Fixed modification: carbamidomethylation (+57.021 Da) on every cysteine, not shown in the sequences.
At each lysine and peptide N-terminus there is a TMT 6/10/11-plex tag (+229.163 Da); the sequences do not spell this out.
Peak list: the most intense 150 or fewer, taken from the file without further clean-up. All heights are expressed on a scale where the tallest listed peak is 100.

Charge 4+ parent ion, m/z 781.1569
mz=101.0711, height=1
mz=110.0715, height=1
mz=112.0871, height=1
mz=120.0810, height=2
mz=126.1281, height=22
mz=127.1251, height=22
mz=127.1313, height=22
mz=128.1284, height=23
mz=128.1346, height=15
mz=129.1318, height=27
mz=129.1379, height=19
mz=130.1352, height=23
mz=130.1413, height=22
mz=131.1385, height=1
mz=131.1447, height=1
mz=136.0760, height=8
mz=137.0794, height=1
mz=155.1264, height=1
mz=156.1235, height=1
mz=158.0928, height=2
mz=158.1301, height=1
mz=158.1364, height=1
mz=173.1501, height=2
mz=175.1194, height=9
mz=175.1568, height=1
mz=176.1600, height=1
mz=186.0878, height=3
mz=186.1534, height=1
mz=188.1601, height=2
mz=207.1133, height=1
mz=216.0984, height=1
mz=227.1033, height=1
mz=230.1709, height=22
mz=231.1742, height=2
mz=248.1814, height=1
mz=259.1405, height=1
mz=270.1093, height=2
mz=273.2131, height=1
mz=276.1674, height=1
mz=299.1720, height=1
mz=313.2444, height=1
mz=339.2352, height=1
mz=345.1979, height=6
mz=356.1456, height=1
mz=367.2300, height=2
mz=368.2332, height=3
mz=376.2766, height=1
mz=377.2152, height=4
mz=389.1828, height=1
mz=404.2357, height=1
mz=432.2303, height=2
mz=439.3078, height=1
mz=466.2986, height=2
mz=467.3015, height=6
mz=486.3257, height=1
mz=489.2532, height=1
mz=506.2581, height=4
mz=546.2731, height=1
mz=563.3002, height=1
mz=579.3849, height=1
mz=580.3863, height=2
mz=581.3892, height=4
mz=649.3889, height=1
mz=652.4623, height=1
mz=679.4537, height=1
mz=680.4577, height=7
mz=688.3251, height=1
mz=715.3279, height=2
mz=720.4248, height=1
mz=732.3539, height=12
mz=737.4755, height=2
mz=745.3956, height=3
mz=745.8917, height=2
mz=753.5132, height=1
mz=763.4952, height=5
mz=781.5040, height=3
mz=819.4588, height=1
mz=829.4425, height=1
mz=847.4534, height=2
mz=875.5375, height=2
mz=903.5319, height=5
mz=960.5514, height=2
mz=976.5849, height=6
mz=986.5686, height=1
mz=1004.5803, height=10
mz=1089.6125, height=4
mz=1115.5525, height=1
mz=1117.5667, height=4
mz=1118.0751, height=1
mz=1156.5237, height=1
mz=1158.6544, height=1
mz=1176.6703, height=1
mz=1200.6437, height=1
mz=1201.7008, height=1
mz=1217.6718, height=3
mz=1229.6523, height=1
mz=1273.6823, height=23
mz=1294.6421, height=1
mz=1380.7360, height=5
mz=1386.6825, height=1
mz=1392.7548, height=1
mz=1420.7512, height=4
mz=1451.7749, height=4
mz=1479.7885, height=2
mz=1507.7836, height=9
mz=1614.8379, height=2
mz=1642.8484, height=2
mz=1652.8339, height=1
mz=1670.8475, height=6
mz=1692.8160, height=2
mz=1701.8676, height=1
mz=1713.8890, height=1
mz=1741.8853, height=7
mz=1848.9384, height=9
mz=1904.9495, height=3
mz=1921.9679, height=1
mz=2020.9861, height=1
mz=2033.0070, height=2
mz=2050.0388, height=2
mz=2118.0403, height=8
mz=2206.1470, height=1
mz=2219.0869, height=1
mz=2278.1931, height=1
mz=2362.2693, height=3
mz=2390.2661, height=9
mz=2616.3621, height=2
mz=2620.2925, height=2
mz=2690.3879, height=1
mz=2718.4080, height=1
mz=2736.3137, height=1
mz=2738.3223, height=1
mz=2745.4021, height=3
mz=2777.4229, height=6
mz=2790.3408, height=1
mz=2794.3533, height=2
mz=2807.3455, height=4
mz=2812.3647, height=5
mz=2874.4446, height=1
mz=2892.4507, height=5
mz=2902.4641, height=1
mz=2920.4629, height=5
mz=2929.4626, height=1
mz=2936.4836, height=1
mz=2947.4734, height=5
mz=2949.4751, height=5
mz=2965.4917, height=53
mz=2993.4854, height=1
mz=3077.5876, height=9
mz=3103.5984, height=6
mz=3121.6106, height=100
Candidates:
- DSGGKTPGDFSYAYQKPEETTR (prob. 99%)
Formula: C129[13C]12H216N31[15N]3O45
Precursor error: +0.4 ppm
Share of listed intensity explained: 73%
Bond coverage: 20 of 21
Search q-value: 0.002
Observed mass: 3120.598 Da
Peak labels: 175.1194 = y1 +R; 276.1674 = y2 +T; 377.2152 = y3 +T; 506.2581 = y4 +E; 732.3539 = y6 +PE; 1089.6125 = y7 +K; 1217.6718 = y8 +Q; 1380.7360 = y9 +Y; 1451.7749 = y10 +A; 1614.8379 = y11 +Y; 1701.8676 = y12 +S; 1848.9384 = y13 +F; 2020.9861 = y15 +GD; 2118.0403 = y16 +P; 2219.0869 = y17 +T; 2690.3879 = y20 +GGK; 2777.4229 = y21 +S; 345.1979 = b1 +D; 432.2303 = b2 +S; 489.2532 = b3 +G; 546.2731 = b4 +G; 903.5319 = b5 +K; 1004.5803 = b6 +T; 1158.6544 = b8 +PG; 1273.6823 = b9 +D; 1420.7512 = b10 +F; 1507.7836 = b11 +S; 1670.8475 = b12 +Y; 1741.8853 = b13 +A; 1904.9495 = b14 +Y; 2033.0070 = b15 +Q; 2390.2661 = b16 +K; 2616.3621 = b18 +PE; 2745.4021 = b19 +E; 158.0928 = y1-NH3; 259.1405 = y2-NH3; 715.3279 = y6-NH3; 1200.6437 = y8-NH3; 986.5686 = b6-H2O; 745.3956 = b11-H2O(2+); 1652.8339 = b12-H2O; 404.2357 = a2; 875.5375 = a5; 976.5849 = a6; 1392.7548 = a10; 1479.7885 = a11; 1642.8484 = a12; 1713.8890 = a13; 2362.2693 = a16; 3121.6106 = precursor; 270.1093 = int PGD; 356.1456 = int PEE; 649.3889 = int YQK; 720.4248 = int AYQK; 101.0711 = immonium Q; 112.0871 = immonium R-NH3; 120.0810 = immonium F; 136.0760 = immonium Y; 230.1709 = tag ion; 126.1281 = reporter; 127.1251 = reporter; 127.1313 = reporter; 128.1284 = reporter; 128.1346 = reporter; 129.1318 = reporter; 129.1379 = reporter; 130.1352 = reporter; 130.1413 = reporter; 131.1385 = reporter; 131.1447 = reporter; 137.0794 = immonium Y isotope; 231.1742 = tag ion isotope; 745.8917 = b11-H2O(2+) isotope

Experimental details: Sampled organism(s): Homo sapiens. Sample details: strain: iPSC line with NKX2-1 GFP and SFTPC tdTomato reporters; material: iPSC-derived alveolar epithelial type 2 cells; genotype: doxycycline-inducible KRAS G12D in AAVS1; extract: whole proteome; tmt mix: doxycycline vs vehicle. The protease here was trypsin. Source instrument: Q Exactive HF-X. Fragment m/z values are singly charged equivalents where a charge could be assigned, and as recorded otherwise.